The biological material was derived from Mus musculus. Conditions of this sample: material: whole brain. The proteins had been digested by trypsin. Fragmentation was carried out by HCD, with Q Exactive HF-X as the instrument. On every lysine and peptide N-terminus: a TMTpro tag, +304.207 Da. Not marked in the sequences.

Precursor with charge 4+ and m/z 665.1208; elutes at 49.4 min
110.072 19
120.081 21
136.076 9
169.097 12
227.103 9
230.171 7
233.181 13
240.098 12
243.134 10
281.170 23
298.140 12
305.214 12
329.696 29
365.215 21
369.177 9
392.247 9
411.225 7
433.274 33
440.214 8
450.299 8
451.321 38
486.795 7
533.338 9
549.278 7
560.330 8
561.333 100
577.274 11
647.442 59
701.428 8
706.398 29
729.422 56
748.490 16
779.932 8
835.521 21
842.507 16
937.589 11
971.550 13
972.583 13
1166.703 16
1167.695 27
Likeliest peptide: QQPALEQFPEAAAHSTPVK, probability 0.99
Precursor error: +2.7 ppm
Cleavages seen: 12 of 18
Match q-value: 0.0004
Neutral mass: 2656.454 Da
Order not fixed by the main ion series: P3-A4, P9-A13, P17-V18
Fragment annotation:
- b2, 561.333
- y3, 647.442
- b4, 729.422
- y1, 451.321
- b1, 433.274
- y11^2, 706.398
- immonium F, 120.081
- y5, 835.521
- immonium H, 110.072
- y4, 748.490
- b5, 842.507
- y6, 972.583
- b6, 971.550
- int(PEA), 298.140
- int(PA), 169.097
- intact tag, 305.214
- int(PEAAAH), 577.274
- int(LE), 243.134
- int(PE), 227.103
- int(PEAA), 369.177
- a2, 533.338
- y12^2, 779.932
- int(PEAAA), 440.214
- a4, 701.428
- y6^2, 486.795
- int(PALE), 411.225